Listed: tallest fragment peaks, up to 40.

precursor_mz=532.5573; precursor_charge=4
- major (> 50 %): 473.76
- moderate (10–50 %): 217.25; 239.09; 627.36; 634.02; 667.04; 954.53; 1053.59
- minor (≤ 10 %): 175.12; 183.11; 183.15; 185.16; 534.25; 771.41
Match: KVLEVIDRLDYRPNAVAR (confidence 90%)
PTMs: none
Chemical formula: C94H159N29O27
Monoisotopic mass: 2126.1960 Da
Precursor error: +1.9 ppm
Bond coverage: 5 of 17
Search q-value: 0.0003
Observed mass: 2126.200 Da
Assigned peaks: [(175.12, "y_1"), (473.76, "y_8²⁺"), (627.36, "y_6"), (634.02, "y_16³⁺"), (667.04, "y_17³⁺"), (771.41, "y_13-NH3²⁺")]

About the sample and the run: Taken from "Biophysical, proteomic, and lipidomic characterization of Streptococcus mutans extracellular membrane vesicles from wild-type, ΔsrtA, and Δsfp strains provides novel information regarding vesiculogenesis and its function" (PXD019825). Sample: Streptococcus mutans serotype C. Sample details: material: cytoplasmic membrane; medium: Terleckyj defined medium; genotype: sfp deletion. Digestion enzyme: trypsin. What were the spectra measured on? Q Exactive HF.